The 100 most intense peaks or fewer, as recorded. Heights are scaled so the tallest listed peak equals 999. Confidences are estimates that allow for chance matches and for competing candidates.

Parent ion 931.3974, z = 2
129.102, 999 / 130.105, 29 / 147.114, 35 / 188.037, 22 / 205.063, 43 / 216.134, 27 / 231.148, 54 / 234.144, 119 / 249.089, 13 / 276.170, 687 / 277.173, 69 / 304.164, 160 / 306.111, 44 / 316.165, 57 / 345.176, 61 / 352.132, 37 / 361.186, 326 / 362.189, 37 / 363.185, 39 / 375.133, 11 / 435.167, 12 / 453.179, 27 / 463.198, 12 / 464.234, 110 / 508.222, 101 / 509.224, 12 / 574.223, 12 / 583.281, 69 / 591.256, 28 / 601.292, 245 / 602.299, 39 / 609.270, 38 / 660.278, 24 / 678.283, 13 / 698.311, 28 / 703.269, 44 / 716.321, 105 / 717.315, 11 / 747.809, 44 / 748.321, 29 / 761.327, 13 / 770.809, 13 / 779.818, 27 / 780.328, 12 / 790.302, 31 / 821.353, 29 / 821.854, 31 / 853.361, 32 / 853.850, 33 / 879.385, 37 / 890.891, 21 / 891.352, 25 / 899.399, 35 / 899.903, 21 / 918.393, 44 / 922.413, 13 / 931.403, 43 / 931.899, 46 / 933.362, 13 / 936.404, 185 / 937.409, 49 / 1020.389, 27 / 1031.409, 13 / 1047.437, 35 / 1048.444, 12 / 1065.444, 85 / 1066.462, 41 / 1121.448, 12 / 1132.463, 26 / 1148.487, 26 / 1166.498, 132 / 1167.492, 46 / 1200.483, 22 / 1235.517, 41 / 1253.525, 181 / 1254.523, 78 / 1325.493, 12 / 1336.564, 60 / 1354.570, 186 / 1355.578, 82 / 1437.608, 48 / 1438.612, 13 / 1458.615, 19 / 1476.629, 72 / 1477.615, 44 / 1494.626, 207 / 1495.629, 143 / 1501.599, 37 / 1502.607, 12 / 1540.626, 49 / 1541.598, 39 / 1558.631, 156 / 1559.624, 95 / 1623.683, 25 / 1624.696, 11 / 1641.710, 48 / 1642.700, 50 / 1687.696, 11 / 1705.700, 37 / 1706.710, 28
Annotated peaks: y1 at 147.114 | y2 at 234.144 | y3 at 363.185 | y4 at 464.234 | y5 at 601.292 | y6 at 716.321 | y7 at 879.385 | y8 at 936.404 | y9 at 1065.444 | y10 at 1166.498 | y11 at 1253.525 | y12 at 1354.570 | y13 at 1501.599 | y14 at 1558.631 | y14²⁺ at 779.818 | y15 at 1705.700 | y15²⁺ at 853.361 | b2 at 304.164 | b3 at 361.186 | b4 at 508.222 | b5 at 609.270 | y2-H2O at 216.134 | y3-H2O at 345.176 | y5-H2O at 583.281 | y6-H2O at 698.311 | y8-H2O at 918.393 | y9-H2O at 1047.437 | y10-H2O at 1148.487 | y11-H2O at 1235.517 | y12-H2O at 1336.564 | y13-CH4SO at 1437.608 | y14-CH4SO at 1494.626 | y14-H2O at 1540.626 | y14-NH3 at 1541.598 | y14-H2O²⁺ at 770.809 | y15-H2O at 1687.696 | y15-CH4SO²⁺ at 821.353 | b5-H2O at 591.256 | b6-H2O at 678.283 | a1 at 129.102 | a2 at 276.170 | p-CH4SO²⁺ at 899.399 | p²⁺ at 931.403 | int(GM(ox)) at 205.063 | int(M(ox)T) at 249.089 | int(GM(ox)T) at 306.111 | int(FGM(ox)) at 352.132 | int(FGM(ox)T) at 453.179 | a1 iso1 at 130.105 | a2 iso1 at 277.173 | b3 iso1 at 362.189 | b4 iso1 at 509.224 | y5 iso1 at 602.299 | y15-CH4SO²⁺ iso1 at 821.854 | p-CH4SO²⁺ iso1 at 899.903 | p²⁺ iso1 at 931.899 | y8 iso1 at 937.409 | y9-H2O iso1 at 1048.444 | y10 iso1 at 1167.492 | y11 iso1 at 1254.523 | y12 iso1 at 1355.578 | y13-CH4SO iso1 at 1438.612 | y14-CH4SO iso1 at 1495.629 | y13 iso1 at 1502.607 | y14 iso1 at 1559.624 | y15 iso1 at 1706.710
Putative peptide: (cam)-VFGM(ox)TSTEGYDHTESK [0.80]

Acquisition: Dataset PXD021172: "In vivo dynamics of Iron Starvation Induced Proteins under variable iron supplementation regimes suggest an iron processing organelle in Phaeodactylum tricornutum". Organism of origin: Phaeodactylum tricornutum. Conditions of this sample: material: cells. enzyme=trypsin. Instrument of acquisition: Q Exactive Plus.